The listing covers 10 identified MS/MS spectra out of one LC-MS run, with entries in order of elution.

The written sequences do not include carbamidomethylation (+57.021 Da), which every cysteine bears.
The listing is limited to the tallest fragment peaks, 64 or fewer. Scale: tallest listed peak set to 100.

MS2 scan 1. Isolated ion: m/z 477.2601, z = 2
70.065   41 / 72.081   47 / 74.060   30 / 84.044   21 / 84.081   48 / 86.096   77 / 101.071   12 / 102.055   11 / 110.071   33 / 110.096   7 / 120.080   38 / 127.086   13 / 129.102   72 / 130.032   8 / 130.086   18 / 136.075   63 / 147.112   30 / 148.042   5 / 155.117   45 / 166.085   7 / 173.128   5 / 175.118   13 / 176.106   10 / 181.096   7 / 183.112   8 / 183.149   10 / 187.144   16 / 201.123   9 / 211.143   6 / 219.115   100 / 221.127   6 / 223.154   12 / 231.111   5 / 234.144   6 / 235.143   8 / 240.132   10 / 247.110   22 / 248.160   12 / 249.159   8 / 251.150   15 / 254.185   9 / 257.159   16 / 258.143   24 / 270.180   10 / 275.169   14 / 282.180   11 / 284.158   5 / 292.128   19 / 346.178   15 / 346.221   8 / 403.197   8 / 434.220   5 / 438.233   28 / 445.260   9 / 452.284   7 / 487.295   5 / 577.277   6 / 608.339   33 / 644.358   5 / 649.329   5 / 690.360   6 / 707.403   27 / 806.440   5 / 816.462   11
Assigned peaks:
ion	m/z
immonium V	72.08
immonium Q-NH3	84.04
immonium K-NH3	84.08
immonium L/I	86.10
immonium Q	101.07
y1-H2O	129.10
y1-NH3	130.09
immonium Y	136.08
y1	147.11
b2-CH4SO	183.11
a2	219.12
b2	247.11
y2-H2O	257.16
y2-NH3	258.14
int VGI	270.18
y2	275.17
b3-CH4SO	282.18
int YQ	292.13
b3	346.18
b4	403.20
y3	438.23
prec-CH4SO 2+	445.26
b5-CH4SO	452.28
y5	608.34
y6	707.40
Rank 1: M(ox)VVGIYQK
Est. probability: 0.99
Mods: oxidation on M1 | Molecular formula: C43H72N10O12S | Share of listed intensity explained: 61% | From protein: DUOX (MEDL_49122, A0A8S3TSJ0) | Location: 297-304 | Organism: Mytilus edulis

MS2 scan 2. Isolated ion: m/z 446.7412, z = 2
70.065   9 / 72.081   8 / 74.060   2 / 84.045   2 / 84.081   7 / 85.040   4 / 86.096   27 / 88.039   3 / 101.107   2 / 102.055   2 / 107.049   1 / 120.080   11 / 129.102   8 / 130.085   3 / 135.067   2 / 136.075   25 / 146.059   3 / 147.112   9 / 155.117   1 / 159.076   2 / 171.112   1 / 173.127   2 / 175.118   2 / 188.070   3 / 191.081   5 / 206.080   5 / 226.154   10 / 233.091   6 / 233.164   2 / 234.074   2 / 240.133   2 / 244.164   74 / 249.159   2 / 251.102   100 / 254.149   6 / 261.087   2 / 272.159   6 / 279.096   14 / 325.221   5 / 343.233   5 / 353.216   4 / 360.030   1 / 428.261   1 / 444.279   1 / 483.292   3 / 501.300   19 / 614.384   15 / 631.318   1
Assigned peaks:
ion	m/z
immonium P	70.07
immonium V	72.08
immonium T	74.06
immonium K-NH3	84.08
immonium L/I	86.10
a1	88.04
immonium K	101.11
y1-H2O	129.10
y1-NH3	130.09
immonium Y	136.08
y1	147.11
int GT	159.08
int LG	171.11
y2-H2O	226.15
y2	244.16
a2	251.10
int LGT-H2O	254.15
b2-H2O	261.09
int LGT	272.16
b2	279.10
y3-H2O	325.22
y3	343.23
y4	444.28
y5-H2O	483.29
y5	501.30
y6	614.38
Rank 1: DYLGTVPK
Est. probability: 0.99
Mods: none | Molecular formula: C41H65N9O13 | Share of listed intensity explained: 85% | From protein: Guanylate cyclase (MEDL_20073, A0A8S3RGD5) | Location: 715-722 | Organism: Mytilus edulis

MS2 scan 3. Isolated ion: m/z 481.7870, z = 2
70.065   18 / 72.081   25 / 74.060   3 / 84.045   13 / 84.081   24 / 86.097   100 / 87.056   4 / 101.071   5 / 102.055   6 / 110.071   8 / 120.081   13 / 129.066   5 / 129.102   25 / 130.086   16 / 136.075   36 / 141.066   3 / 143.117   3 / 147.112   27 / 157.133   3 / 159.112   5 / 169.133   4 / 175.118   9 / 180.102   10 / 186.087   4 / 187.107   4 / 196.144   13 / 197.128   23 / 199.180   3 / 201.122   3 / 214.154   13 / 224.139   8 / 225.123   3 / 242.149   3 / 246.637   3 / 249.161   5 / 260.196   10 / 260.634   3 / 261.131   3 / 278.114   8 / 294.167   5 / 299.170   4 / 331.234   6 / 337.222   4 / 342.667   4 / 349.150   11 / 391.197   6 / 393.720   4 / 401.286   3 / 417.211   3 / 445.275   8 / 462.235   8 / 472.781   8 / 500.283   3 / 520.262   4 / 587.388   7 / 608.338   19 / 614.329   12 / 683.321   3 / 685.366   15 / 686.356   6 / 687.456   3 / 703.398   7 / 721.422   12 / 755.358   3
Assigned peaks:
ion	m/z
immonium Q-NH3	84.05
immonium K-NH3	84.08
immonium L/I	86.10
immonium N	87.06
a1	101.07
y1-H2O	129.10
y1-NH3	130.09
immonium Y	136.08
y1	147.11
int NA	186.09
a2	214.15
b2-H2O	224.14
b2-NH3	225.12
b2	242.15
y2	260.20
int YN	278.11
int NAI	299.17
y3	331.23
b3-H2O	337.22
int YNA	349.15
int LYN	391.20
y4	445.28
int LYNA	462.24
prec-H2O 2+	472.78
b4-H2O	500.28
y5	608.34
b5-H2O	614.33
b6-H2O	685.37
y6	721.42
Rank 1: QLLYNAIK
Est. probability: 0.99
Mods: none | Molecular formula: C45H75N11O12 | Share of listed intensity explained: 65% | From protein: HUGT (MEDL_42538, A0A8S3T7P7) | Location: 723-730 | Organism: Mytilus edulis
Likely also present: RHPEYAVSVLLR (3+), giving y1 175.12, b2 294.17, y3 401.29, b4 520.26, y5 587.39, b5 683.32

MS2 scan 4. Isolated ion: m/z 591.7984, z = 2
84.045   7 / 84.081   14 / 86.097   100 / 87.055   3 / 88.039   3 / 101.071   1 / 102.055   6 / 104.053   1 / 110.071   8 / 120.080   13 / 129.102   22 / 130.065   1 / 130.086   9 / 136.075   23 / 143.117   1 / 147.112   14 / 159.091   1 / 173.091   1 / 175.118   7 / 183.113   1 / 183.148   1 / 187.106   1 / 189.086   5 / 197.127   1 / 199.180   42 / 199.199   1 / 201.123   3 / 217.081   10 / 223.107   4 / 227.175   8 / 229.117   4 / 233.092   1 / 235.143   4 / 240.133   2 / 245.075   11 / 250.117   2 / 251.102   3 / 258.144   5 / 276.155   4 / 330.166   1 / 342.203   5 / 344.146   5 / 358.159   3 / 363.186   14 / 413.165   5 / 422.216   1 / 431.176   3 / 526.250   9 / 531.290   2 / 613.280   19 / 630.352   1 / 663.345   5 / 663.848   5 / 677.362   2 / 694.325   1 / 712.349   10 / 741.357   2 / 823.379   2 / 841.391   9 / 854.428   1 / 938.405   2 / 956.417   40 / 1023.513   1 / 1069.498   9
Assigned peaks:
ion	m/z
immonium E-H2O	84.05
immonium K-NH3	84.08
immonium L/I	86.10
immonium D	88.04
immonium E	102.06
y1-H2O	129.10
y1-NH3	130.09
immonium Y	136.08
y1	147.11
int VS	187.11
int SE-CO	189.09
a2	199.18
int LD-CO	201.12
int SE	217.08
int SY-CO	223.11
b2	227.18
int LD	229.12
int SY-H2O	233.09
int DE	245.08
int SY	251.10
y2-H2O	258.14
y2	276.16
b3	342.20
int DEV	344.15
int LDE	358.16
y3	363.19
int DEVS	431.18
y4	526.25
y5	613.28
y6	712.35
y7-H2O	823.38
y7	841.39
y8-H2O	938.41
y8	956.42
y9	1069.50
Rank 1: LLDEVSYSEK
Est. probability: 0.99
Mods: none | Molecular formula: C52H83N11O20 | Share of listed intensity explained: 85% | From protein: Proteasome subunit alpha type (MEDL_8808, A0A8S3QEN5) | Location: 55-64 | Organism: Mytilus edulis

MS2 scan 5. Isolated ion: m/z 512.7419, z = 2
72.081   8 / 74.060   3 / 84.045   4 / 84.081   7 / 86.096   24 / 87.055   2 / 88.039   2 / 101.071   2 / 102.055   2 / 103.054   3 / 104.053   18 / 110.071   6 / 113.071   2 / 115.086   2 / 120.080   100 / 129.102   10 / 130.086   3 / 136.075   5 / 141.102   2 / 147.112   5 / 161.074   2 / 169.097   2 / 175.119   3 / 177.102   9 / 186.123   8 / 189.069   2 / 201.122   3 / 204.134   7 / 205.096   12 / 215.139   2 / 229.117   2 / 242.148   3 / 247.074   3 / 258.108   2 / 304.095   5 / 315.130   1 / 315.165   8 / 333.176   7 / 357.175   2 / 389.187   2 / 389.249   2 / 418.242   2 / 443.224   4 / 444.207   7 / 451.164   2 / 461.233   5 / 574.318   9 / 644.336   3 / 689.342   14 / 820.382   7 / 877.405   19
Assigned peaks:
ion	m/z
immonium E-H2O	84.05
immonium K-NH3	84.08
immonium L/I	86.10
immonium D	88.04
immonium Q	101.07
immonium E	102.06
immonium M	104.05
immonium F	120.08
y1-H2O	129.10
y1-NH3	130.09
y1	147.11
int GM-CO	161.07
a2	177.10
y2-H2O	186.12
int GM	189.07
int DL-CO	201.12
y2	204.13
b2	205.10
int DL	229.12
int LQ	242.15
int MD	247.07
int QE	258.11
int GMD	304.10
int QEG	315.13
y3-H2O	315.17
y3	333.18
int DLQ	357.18
y4-H2O	443.22
y4-NH3	444.21
b4	451.16
y4	461.23
y5	574.32
y6	689.34
y7	820.38
y8	877.41
Rank 1: FGMDLQEGK
Est. probability: 0.99
Mods: none | Molecular formula: C44H69N11O15S | Share of listed intensity explained: 87% | From protein: ERGIC1 (MEDL_16667, A0A8S3QZH7) | Location: 154-162 | Organism: Mytilus edulis

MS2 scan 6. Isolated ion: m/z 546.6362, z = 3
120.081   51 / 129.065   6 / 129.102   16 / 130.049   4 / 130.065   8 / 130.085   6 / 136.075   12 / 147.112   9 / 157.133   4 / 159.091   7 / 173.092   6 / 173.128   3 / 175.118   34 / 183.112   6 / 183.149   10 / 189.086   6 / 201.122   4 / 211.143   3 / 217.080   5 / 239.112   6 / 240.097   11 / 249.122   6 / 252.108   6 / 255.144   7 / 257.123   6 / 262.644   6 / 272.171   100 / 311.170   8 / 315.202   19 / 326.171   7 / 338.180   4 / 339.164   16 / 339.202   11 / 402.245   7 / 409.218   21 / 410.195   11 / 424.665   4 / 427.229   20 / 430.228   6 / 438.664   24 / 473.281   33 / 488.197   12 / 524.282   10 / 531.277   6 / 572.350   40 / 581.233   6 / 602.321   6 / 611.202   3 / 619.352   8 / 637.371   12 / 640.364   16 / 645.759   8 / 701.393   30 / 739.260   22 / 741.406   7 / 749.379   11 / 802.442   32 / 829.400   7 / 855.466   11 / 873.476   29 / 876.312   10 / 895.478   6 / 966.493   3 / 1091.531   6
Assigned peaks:
ion	m/z
y1	175.12
b2-H2O	239.11
b2-NH3	240.10
b2	257.12
b3-H2O	338.18
b3-NH3	339.16
int PLQ	339.20
y3	402.25
b4-H2O	409.22
b4	427.23
y4	473.28
b5	524.28
y5	572.35
b6-H2O	619.35
b6	637.37
y6	701.39
y7	802.44
y8-H2O	855.47
y8	873.48
Rank 1: QQVAPLQATEVANIR
Est. probability: 0.99
Mods: none | Molecular formula: C70H120N22O23 | Share of listed intensity explained: 41% | From protein: Uncharacterized protein (MEDL_9947, A0A8S3QMV5) | Location: 229-243 | Organism: Mytilus edulis

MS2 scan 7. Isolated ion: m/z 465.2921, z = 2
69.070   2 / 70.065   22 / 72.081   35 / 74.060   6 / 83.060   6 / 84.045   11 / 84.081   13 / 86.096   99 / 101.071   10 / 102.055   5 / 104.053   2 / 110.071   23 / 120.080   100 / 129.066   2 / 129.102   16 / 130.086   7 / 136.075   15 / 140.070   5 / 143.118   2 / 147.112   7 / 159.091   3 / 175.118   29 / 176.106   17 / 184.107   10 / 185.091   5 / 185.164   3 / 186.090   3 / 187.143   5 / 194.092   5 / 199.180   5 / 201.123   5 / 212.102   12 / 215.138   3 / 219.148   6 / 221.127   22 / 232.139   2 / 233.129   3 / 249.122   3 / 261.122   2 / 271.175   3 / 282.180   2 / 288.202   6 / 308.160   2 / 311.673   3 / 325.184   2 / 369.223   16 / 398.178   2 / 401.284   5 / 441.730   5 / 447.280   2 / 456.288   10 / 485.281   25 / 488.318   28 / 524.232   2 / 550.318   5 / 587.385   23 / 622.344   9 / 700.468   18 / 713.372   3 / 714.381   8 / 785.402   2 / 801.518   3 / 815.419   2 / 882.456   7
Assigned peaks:
ion	m/z
immonium V	72.08
immonium T	74.06
immonium Q-NH3	84.05
immonium L/I	86.10
a1	101.07
y1	175.12
b2-H2O	212.10
y2-NH3	271.18
y2	288.20
b3-H2O	325.18
y3	401.28
prec-H2O 2+	456.29
y4	488.32
y5	587.39
y6	700.47
y7	801.52
Rank 1: QTIVSLLR
Est. probability: 0.99
Mods: none | Molecular formula: C41H76N12O12 | Share of listed intensity explained: 41% | From protein: ANKRD13 (MEDL_61735, A0A8S3V596) | Location: 86-93 | Organism: Mytilus edulis

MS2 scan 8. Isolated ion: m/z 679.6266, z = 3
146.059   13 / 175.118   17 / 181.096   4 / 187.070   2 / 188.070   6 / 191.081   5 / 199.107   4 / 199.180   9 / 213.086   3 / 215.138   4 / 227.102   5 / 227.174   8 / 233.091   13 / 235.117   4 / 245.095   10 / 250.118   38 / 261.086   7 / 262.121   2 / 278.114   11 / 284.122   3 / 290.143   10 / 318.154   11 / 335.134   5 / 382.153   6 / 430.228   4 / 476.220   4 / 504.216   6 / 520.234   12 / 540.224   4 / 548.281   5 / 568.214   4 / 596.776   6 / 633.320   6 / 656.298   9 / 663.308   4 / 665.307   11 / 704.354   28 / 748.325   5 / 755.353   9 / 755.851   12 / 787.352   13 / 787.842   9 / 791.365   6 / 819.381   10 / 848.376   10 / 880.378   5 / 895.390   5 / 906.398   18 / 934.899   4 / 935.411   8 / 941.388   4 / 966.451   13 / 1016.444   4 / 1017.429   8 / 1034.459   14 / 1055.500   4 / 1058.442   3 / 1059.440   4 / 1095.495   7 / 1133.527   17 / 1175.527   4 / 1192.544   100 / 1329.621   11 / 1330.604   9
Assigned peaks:
ion	m/z
y1	175.12
int GE	187.07
int EP-CO	199.11
int LT	215.14
int EP	227.10
int HP	235.12
int PM(ox)	245.10
a2	250.12
b2-NH3	261.09
b2	278.11
int GEP	284.12
y2	290.14
b3	335.13
int PM(ox)H	382.15
y4	520.23
y10 2+	596.78
y5	633.32
y11-H2O 2+	656.30
y11 2+	665.31
y6	704.35
y13-CH4SO 2+	755.35
y13-CH4SO 2+ isotope	755.85
y13 2+	787.35
y7	819.38
y15-CH4SO 2+	848.38
y15 2+	880.38
y8	966.45
y9	1095.50
y10-NH3	1175.53
y10	1192.54
Rank 1: NYGEPM(ox)HPEFDALTEDR
Est. probability: 0.99
Mods: oxidation on M6 | Molecular formula: C87H125N23O32S | Share of listed intensity explained: 62% | From protein: NDUFB8 (MEDL_59024, A0A8S3USR0) | Location: 103-119 | Organism: Mytilus edulis

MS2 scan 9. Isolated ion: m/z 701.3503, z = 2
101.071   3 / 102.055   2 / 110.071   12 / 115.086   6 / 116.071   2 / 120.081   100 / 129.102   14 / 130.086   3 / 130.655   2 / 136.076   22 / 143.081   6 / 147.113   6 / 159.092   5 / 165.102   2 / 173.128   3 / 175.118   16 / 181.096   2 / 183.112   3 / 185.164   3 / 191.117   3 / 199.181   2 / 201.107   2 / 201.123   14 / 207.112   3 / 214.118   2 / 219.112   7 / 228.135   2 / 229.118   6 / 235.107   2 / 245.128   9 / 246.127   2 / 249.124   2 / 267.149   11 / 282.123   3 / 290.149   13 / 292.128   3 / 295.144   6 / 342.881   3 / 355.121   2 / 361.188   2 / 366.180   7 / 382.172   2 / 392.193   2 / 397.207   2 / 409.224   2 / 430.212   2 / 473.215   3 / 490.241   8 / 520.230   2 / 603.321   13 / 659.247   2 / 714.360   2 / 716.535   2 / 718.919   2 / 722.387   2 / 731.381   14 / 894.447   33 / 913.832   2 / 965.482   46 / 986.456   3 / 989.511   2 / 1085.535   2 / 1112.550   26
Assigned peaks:
ion	m/z
immonium Q	101.07
immonium E	102.06
a2	115.09
immonium F	120.08
immonium Y	136.08
b2	143.08
immonium W	159.09
y1	175.12
int AF-CO	191.12
int AY-CO	207.11
int AF	219.11
int AY	235.11
int FF-CO	267.15
b3	290.15
int YQ	292.13
int FF	295.14
int AFF	366.18
y3-NH3	473.22
y3	490.24
y4	603.32
y5-NH3	714.36
y5	731.38
y6	894.45
y7	965.48
y8	1112.55
Rank 1: AAFFAYQLWER
Est. probability: 0.99
Mods: none | Molecular formula: C69H92N16O16 | Share of listed intensity explained: 74% | From protein: ECE (MEDL_6329, A0A8S3QAV0) | Location: 523-533 | Organism: Mytilus edulis

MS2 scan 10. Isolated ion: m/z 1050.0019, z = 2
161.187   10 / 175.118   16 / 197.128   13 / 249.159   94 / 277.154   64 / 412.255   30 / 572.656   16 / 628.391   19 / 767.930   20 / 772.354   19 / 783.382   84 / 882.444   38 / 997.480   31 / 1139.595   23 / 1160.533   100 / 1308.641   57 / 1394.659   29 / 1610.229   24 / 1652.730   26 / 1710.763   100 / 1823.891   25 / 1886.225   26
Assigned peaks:
ion	m/z
y1	175.12
a2	249.16
b2	277.15
y6	783.38
y7	882.44
y8	997.48
y9	1160.53
y11	1394.66
y14	1652.73
Rank 1: YLIGGSNSFYDVYCTLAR
Est. probability: 0.90
Mods: only the fixed ones | Molecular formula: C95H139N23O29S | Share of listed intensity explained: 56% | From protein: E1.1.1.30 (MEDL_7977, A0A8S3QE46) | Location: 277-294 | Organism: Mytilus edulis

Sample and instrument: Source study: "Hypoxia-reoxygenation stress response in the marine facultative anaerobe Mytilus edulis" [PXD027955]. The biological source of the sample is Mytilus edulis. Sample details: material: digestive gland mitochondria; extract: phosphoprotein enrichment; treatment: hypoxia-reoxygenation (10 min anoxia, 15 min reoxygenation). The enzyme used for digestion was trypsin. Tandem mass spectra were obtained on Q Exactive.